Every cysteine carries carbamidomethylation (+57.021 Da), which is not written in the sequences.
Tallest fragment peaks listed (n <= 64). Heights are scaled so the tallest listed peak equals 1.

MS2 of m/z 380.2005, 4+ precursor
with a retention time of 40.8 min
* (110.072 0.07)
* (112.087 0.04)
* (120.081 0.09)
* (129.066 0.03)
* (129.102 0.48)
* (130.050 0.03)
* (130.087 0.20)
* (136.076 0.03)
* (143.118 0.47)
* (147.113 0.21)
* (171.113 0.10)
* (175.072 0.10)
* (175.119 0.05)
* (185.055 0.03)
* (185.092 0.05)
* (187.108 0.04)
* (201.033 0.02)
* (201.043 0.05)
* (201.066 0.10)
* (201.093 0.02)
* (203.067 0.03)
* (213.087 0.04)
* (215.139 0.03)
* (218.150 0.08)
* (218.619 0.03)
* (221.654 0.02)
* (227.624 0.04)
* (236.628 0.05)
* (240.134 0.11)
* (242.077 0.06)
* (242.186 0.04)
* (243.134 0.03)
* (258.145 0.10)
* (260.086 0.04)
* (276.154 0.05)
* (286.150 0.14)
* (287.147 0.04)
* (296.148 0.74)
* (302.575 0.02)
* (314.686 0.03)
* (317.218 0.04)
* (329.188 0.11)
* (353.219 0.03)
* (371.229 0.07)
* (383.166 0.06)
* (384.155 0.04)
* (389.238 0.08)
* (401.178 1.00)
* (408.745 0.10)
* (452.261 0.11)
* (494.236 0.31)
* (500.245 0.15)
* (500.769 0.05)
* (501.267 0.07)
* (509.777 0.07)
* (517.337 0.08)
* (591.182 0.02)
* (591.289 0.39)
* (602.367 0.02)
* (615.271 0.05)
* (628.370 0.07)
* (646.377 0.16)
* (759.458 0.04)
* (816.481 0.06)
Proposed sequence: REDVDSGLEKLEK (near certain, 99%)
Mods: none
Formula: C63H108N18O25
Error: -0.3 ppm
Peak annotations: imm(R-NH3) = 112.087 | y1-H2O = 129.102 | y1-NH3 = 130.087 | internal GL-CO = 143.118 | y1 = 147.113 | internal GL = 171.113 | internal DS-CO = 175.072 | internal DS-H2O = 185.055 | b3^2+ = 201.093 | internal DS = 203.067 | internal LE-CO = 215.139 | internal DSG-H2O = 242.077 | internal KL = 242.186 | internal LE = 243.134 | y2-H2O = 258.145 | internal DSG = 260.086 | y2 = 276.154 | b2 = 286.150 | y5-H2O^2+ = 314.686 | y3-H2O = 371.229 | b3-H2O = 383.166 | b3-NH3 = 384.155 | y3 = 389.238 | b3 = 401.178 | y7^2+ = 408.745 | y8^2+ = 452.261 | b4 = 500.245 | y9-H2O^2+ = 500.769 | y9-NH3^2+ = 501.267 | y9^2+ = 509.777 | y4 = 517.337 | b5 = 615.271 | y5-H2O = 628.370 | y5 = 646.377 | y6 = 759.458 | y7 = 816.481

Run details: Species: Tenebrio molitor. The study profiles the proteomes of adult yellow mealworm gonads to follow reproductive ageing. Ovaries and testes were taken from one eclosion cohort at 1, 20 and 50 days after eclosion: newly emerged adults, peak oviposition and post-peak. Digestion enzyme: trypsin. Recorded with HCD fragmentation (instrument: Q Exactive HF).